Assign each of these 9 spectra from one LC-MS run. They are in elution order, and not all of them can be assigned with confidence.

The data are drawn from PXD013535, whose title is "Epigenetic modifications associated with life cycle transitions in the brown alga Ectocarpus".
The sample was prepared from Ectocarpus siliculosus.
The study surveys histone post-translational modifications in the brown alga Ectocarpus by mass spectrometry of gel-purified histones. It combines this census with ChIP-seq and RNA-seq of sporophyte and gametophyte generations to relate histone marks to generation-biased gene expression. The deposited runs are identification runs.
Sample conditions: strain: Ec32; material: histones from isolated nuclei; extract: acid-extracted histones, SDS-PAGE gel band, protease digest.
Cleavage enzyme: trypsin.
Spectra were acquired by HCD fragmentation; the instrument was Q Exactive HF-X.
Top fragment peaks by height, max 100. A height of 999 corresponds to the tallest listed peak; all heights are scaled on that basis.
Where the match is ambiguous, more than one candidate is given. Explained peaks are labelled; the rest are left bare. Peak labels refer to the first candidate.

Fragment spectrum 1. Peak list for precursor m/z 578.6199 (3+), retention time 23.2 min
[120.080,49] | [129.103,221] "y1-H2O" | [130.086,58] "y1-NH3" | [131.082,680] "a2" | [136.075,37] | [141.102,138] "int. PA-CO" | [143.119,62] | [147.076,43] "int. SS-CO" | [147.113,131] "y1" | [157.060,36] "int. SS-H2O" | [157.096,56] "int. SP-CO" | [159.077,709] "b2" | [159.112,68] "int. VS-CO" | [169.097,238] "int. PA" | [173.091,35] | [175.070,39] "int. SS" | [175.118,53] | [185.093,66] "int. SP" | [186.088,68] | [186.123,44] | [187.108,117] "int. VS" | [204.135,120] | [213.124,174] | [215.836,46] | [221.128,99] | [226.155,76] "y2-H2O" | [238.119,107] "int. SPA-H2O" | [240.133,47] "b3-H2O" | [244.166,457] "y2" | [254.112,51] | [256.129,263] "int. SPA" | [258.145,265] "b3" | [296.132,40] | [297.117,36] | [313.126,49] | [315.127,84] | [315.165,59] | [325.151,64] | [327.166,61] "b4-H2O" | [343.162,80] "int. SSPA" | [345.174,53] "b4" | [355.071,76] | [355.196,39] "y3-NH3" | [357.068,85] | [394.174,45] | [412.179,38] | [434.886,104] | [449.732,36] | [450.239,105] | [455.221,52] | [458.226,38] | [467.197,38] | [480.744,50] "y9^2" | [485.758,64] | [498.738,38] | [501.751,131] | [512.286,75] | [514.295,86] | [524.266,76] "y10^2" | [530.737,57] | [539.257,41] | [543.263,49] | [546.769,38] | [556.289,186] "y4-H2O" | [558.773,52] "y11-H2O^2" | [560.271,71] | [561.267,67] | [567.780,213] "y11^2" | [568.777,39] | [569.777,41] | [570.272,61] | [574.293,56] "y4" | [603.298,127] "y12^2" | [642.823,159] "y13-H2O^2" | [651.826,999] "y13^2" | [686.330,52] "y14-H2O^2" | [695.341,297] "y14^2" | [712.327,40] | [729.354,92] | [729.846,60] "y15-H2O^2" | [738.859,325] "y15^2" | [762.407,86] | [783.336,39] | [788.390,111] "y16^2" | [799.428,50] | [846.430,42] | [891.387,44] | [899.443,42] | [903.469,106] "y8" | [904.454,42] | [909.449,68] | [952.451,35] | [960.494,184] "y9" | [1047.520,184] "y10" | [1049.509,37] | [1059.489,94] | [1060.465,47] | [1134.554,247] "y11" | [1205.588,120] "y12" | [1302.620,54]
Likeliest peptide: SAVSSPASSGGGSKW(ox)QPK, probability 0.75
Observed mass: 1732.838 Da

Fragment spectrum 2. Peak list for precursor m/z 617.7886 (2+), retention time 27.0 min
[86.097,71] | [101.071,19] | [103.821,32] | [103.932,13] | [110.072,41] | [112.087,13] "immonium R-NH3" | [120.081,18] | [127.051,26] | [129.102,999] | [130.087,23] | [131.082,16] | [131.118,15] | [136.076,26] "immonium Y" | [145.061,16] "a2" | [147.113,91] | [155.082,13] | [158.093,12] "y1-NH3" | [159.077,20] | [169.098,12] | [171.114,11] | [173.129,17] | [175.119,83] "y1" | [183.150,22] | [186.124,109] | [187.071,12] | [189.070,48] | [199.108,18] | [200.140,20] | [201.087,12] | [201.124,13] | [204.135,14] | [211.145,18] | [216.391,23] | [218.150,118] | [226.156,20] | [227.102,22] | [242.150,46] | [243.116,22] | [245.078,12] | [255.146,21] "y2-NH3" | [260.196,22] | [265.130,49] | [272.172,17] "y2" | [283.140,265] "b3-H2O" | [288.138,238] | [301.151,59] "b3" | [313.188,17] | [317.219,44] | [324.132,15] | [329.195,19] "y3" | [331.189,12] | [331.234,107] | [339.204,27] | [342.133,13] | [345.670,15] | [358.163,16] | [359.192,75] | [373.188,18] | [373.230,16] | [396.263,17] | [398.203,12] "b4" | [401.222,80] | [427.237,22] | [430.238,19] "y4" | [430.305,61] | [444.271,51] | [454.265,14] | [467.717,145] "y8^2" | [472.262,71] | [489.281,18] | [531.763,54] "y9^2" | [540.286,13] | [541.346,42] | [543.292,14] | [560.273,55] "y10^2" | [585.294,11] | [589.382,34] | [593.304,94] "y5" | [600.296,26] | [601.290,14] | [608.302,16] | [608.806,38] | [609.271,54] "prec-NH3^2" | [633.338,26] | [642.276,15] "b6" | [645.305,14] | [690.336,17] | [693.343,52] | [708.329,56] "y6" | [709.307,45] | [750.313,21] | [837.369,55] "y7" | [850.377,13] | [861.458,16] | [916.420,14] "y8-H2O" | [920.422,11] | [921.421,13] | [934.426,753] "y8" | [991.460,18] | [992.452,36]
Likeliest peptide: N(deam)GKPEDYTGPR, probability 0.99
Error: +0.1 ppm | Backbone bonds with an ion: 10 of 10 | Source protein: protein disulfide-isomerase (Pdi5, D8LG24) | Residues: 254-264 | Observed mass: 1233.563 Da

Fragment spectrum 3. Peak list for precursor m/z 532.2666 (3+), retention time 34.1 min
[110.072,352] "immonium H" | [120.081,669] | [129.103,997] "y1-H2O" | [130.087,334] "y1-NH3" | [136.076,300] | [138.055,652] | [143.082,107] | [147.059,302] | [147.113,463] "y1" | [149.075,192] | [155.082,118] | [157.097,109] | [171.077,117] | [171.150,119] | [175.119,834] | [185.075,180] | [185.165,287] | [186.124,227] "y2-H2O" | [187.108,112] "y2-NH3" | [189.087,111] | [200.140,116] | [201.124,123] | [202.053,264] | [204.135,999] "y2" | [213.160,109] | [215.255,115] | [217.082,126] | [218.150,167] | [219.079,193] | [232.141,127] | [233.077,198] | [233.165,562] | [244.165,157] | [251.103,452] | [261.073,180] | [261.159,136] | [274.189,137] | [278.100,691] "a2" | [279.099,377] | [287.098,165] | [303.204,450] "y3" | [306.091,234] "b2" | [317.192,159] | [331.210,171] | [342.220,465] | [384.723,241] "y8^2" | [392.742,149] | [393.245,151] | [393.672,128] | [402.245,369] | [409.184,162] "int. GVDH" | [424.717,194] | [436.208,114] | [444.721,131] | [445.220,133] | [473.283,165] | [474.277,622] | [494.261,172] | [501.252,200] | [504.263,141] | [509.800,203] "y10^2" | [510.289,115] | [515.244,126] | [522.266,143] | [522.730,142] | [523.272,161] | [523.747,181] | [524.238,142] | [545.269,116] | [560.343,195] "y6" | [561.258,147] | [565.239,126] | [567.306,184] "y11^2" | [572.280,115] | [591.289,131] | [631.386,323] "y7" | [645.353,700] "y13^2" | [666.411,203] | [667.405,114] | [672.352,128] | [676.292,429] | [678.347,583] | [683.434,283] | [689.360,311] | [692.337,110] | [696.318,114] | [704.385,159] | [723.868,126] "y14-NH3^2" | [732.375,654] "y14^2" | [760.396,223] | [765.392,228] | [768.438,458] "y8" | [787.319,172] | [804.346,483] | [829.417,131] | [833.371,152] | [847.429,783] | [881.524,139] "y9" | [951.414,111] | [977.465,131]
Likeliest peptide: MC(pam)GVDHIHAGTVVGK, probability 0.90
Error: +1.5 ppm | Backbone bonds with an ion: 11 of 14 | Source protein: Ribulose bisphosphate carboxylase large chain (rbcL, P24313) | Residues: 323-337 | Observed mass: 1593.778 Da

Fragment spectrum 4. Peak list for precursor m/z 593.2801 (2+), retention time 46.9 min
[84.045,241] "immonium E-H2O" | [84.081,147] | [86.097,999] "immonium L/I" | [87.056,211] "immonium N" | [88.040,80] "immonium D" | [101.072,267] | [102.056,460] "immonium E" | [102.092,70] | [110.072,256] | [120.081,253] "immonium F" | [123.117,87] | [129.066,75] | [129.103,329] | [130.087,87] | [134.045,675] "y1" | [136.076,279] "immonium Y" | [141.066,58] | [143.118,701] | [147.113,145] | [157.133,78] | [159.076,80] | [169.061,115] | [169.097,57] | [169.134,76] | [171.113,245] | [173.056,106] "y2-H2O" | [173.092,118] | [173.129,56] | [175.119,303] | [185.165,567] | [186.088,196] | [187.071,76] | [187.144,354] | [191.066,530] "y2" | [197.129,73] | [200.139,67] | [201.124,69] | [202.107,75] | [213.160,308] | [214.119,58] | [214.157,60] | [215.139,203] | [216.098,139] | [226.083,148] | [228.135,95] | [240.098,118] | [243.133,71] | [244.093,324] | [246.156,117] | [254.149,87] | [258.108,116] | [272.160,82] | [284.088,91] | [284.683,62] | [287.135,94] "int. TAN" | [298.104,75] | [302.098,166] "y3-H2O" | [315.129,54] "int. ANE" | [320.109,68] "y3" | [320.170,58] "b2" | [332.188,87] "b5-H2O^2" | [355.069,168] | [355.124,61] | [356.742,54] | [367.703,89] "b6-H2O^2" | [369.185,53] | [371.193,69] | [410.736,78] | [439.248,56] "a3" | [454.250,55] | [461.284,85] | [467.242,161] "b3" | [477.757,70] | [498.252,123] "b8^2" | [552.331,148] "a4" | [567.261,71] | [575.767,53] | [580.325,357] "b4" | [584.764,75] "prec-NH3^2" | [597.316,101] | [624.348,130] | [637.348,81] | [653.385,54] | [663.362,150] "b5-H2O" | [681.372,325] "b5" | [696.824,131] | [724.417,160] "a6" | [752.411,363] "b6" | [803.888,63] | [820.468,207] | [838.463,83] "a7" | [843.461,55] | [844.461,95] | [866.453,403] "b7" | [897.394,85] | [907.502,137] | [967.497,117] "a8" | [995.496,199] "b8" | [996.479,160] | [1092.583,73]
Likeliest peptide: RYFLTANEGD, probability 0.99
Error: -0.5 ppm | Backbone bonds with an ion: 8 of 9 | Source protein: Alkaline phosphatase (Esi_0016_0048, D7FLI4) | Residues: 288-297 | Observed mass: 1184.546 Da | Specificity: one end was not made by the enzyme

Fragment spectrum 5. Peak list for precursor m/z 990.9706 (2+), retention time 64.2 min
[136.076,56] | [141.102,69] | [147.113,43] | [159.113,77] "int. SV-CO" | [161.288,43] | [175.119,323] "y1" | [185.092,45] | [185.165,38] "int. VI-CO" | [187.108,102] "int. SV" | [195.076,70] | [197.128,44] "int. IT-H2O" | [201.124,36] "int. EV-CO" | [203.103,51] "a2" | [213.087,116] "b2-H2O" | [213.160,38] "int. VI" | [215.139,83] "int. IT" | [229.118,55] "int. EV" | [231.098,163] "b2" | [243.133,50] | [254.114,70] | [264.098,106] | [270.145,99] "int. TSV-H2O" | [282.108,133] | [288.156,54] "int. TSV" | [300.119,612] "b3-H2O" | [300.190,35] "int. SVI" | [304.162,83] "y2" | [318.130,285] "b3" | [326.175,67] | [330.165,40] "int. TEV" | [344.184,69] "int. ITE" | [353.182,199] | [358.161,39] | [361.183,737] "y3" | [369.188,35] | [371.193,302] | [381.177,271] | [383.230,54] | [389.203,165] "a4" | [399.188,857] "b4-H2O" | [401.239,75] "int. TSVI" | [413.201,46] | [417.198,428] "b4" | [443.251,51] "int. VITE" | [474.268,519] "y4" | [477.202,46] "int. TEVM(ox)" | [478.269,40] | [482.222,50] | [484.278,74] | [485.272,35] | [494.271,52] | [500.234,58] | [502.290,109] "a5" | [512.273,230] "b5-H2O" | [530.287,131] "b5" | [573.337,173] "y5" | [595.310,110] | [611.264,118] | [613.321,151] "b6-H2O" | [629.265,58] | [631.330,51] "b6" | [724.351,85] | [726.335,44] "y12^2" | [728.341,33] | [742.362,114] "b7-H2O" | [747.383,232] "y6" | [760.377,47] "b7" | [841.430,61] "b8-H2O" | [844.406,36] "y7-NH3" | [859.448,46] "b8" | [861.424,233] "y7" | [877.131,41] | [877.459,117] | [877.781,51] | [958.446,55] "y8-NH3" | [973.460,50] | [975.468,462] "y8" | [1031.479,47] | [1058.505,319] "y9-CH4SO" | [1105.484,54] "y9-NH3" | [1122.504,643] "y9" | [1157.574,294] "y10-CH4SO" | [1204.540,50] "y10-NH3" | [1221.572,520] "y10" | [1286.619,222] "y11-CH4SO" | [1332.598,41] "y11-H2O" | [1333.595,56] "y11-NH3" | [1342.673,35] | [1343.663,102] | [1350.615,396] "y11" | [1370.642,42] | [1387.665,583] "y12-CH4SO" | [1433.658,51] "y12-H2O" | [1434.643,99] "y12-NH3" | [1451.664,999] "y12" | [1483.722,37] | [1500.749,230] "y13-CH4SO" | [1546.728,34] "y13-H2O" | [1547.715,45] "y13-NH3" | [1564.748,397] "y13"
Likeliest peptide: ETSVITEVM(ox)NNC(pam)VLGER, probability 0.90
Error: -1.3 ppm | Backbone bonds with an ion: 15 of 16 | Source protein: Pyruvate kinase (Esi_0349_0012, D7FYR2) | Residues: 162-178 | Observed mass: 1979.927 Da

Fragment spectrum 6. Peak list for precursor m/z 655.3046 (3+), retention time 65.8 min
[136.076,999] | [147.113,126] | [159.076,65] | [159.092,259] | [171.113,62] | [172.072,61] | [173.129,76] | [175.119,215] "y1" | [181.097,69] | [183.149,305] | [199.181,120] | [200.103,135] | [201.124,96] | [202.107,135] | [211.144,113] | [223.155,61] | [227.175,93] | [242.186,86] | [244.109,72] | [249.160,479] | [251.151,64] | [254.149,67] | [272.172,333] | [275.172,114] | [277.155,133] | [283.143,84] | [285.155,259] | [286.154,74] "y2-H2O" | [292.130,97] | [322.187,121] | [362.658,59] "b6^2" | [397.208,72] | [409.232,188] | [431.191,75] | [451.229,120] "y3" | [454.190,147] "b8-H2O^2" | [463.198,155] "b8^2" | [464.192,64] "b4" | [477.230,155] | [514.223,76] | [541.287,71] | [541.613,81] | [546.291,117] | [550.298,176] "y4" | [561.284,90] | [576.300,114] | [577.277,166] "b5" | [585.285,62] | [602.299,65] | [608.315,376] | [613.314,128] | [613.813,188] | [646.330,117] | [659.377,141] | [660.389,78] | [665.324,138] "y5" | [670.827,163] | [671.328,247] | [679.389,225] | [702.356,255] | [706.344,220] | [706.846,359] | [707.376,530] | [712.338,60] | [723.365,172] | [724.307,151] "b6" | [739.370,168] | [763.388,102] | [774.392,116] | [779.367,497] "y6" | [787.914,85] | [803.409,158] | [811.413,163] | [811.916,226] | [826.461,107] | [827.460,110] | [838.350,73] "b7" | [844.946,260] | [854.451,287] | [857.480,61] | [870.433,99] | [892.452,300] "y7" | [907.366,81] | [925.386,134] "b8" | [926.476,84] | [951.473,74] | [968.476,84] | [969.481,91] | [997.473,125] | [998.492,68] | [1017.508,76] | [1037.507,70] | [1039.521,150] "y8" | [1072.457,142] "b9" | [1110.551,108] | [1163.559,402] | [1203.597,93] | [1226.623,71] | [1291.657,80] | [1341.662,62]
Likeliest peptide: RGM(diox)SIM(ox)NSFINDVFER, probability 0.85
Error: -0.4 ppm | Backbone bonds with an ion: 11 of 15 | Source protein: Histone H2B (Esi_0037_0094, D7FWI8) | Residues: 49-64 | Observed mass: 1962.892 Da

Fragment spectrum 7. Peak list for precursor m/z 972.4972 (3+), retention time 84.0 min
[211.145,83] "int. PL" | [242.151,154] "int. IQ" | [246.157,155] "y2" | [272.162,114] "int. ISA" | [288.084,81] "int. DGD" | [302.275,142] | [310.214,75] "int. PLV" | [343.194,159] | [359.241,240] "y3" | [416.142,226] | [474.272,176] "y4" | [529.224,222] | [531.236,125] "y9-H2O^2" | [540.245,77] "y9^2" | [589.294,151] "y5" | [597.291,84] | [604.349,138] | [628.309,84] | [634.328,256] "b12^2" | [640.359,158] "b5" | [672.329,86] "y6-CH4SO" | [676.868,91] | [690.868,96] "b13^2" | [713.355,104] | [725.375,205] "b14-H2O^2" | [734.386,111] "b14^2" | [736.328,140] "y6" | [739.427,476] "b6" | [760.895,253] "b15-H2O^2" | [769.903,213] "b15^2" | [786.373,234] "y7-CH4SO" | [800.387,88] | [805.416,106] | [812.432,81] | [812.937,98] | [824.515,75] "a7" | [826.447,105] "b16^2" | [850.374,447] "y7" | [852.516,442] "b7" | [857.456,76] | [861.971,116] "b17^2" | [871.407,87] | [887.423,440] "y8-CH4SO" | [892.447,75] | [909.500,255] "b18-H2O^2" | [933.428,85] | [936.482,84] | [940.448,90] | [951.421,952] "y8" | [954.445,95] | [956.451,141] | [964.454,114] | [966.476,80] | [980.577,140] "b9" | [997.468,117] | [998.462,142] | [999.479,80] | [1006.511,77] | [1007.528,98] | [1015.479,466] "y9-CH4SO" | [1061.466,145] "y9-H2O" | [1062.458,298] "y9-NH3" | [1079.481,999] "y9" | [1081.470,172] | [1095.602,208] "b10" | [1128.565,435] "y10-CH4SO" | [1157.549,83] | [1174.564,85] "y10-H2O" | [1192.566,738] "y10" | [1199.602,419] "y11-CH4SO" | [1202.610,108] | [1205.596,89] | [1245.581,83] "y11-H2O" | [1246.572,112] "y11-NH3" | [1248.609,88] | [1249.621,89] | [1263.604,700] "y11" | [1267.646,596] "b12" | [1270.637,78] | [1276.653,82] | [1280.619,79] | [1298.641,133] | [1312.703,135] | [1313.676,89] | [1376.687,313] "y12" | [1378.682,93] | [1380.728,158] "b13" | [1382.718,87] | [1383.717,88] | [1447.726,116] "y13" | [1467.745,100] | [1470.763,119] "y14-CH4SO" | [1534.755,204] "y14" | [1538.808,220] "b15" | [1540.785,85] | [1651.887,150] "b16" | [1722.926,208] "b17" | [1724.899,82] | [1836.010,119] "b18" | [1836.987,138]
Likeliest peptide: WRSPLVIGADGDISALAIQTNM(ox)DDLAR as its M+1 isotope, probability 0.99
Backbone bonds with an ion: 19 of 26 | Source protein: fructose-bisphosphate aldolase (FBA1, D7FPZ7) | Residues: 203-229 | Observed mass: 2914.470 Da (M+1 peak)

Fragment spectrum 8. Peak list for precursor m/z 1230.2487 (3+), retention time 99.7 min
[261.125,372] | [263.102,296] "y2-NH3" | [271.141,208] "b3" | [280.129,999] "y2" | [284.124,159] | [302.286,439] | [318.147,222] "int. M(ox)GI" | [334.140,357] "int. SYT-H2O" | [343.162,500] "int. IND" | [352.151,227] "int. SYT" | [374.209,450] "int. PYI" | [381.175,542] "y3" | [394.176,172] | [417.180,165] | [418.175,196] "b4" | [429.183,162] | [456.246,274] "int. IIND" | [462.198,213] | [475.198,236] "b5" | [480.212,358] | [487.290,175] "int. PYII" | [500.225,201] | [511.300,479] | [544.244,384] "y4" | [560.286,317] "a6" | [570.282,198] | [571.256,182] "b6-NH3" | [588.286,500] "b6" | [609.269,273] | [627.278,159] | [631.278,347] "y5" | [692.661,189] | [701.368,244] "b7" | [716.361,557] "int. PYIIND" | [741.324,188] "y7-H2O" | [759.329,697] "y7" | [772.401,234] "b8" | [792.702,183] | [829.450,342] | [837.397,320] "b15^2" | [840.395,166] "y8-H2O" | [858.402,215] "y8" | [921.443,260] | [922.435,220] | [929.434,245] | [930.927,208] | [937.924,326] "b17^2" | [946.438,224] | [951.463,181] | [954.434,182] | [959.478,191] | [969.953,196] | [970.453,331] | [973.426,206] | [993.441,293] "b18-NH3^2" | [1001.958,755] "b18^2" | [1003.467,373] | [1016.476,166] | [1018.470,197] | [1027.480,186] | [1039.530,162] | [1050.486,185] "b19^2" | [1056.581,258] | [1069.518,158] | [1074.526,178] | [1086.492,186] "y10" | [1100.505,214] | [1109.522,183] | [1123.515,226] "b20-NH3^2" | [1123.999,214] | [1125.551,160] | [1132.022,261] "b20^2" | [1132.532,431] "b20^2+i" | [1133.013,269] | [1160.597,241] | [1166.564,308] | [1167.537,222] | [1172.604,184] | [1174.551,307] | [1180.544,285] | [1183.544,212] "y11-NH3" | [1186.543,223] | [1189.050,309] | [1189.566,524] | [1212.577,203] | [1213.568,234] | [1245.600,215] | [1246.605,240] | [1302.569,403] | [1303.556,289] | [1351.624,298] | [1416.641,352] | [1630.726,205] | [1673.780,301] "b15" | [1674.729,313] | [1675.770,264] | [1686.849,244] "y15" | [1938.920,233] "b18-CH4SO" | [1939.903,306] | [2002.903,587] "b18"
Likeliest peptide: AAQM(ox)GILAMM(diox)VHEELSNQPYIINDLVGASYTFN, probability 0.55; AAQM(ox)GILAM(diox)MVHEELSNQPYIINDLVGASYTFN, probability 0.30
Too few site-determining ions to place the modification firmly.
Source protein: Light harvesting complex protein (LHCP42, D7G1R7) | Residues: 181-213 | Observed mass: 3687.724 Da

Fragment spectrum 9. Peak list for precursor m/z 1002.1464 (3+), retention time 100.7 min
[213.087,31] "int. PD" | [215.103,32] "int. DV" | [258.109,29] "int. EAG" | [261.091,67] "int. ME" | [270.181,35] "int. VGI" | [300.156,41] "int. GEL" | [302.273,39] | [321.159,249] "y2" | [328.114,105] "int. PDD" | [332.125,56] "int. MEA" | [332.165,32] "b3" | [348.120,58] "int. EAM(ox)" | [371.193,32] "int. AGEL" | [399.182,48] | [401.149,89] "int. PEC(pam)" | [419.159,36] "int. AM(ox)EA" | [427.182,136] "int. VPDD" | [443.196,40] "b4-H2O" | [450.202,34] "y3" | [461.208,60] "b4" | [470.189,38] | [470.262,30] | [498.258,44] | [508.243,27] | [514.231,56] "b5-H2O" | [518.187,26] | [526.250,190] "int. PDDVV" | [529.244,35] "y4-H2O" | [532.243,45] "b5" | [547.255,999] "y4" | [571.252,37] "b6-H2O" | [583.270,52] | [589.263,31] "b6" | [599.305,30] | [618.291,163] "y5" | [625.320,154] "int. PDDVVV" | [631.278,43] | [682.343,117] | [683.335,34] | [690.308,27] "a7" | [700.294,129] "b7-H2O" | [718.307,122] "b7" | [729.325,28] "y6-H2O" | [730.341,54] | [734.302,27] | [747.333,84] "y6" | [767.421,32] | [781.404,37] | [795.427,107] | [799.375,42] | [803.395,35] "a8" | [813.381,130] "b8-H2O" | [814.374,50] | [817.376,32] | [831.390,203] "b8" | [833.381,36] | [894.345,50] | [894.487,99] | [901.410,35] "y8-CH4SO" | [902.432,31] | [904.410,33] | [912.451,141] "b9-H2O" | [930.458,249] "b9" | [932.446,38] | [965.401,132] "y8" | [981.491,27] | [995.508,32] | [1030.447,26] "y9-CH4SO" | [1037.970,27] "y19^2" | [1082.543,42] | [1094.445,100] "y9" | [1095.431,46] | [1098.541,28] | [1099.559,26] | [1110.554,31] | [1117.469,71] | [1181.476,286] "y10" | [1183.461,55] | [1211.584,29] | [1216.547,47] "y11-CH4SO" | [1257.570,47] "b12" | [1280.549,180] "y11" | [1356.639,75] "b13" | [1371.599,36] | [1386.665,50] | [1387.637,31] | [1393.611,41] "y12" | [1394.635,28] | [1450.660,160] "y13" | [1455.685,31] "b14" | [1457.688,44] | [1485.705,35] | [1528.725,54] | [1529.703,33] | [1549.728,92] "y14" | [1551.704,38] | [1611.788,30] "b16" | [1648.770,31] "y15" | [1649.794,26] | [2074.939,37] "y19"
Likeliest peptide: SIMEAGELVPDDVVVGIVSEAM(ox)EAPEC(pam)K, probability 0.75
Observed mass: 3003.417 Da